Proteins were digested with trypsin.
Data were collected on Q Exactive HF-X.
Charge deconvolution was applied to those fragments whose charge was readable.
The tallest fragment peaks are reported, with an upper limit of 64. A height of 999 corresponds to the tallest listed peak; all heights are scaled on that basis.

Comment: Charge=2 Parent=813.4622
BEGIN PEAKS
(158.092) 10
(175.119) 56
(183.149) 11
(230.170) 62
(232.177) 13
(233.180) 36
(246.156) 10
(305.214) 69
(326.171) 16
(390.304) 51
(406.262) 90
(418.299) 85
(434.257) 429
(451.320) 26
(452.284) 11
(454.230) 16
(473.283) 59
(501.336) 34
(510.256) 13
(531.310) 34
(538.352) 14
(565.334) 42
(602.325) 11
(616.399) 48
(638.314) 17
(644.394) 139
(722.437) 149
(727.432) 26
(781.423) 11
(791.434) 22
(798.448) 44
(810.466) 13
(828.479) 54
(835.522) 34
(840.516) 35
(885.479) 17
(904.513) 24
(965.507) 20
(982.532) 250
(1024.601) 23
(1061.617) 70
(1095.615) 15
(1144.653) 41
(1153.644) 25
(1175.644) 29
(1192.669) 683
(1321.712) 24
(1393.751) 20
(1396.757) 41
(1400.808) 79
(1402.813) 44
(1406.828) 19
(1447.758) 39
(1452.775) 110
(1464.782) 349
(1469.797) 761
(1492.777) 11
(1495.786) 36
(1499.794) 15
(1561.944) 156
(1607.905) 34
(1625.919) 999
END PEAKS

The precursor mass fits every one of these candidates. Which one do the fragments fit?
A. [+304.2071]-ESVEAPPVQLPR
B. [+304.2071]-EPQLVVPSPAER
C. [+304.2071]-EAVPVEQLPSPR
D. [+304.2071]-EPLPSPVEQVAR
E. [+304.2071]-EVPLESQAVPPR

The answer is [+304.2071]-EPLPSPVEQVAR, option D. Matched b and y ions by option: 3 for A, 5 for B, 3 for C, 15 for D and 3 for E.

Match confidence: very high
Peak assignments:
y1 +R: 175.119
y2 +A: 246.156
y4 +QV: 473.283
y5 +E: 602.325
y7 +PV: 798.448
y8 +S: 885.479
y9 +P: 982.532
y10 +L: 1095.615
y11 +P: 1192.669
b1 +[+304.2071]-E: 434.257
b2 +P: 531.310
b3 +L: 644.394
b5 +PS: 828.479
b7 +PV: 1024.601
b8 +E: 1153.644
y1-NH3: 158.092
y7-NH3: 781.423
y9-NH3: 965.507
y11-NH3: 1175.644
b5-H2O: 810.466
a1: 406.262
a3: 616.399
precursor: 1625.919
internal-PVE: 326.171
internal-PVEQ: 454.230
internal-PSPVE: 510.256
internal-PSPVEQ: 638.314
whole tag: 305.214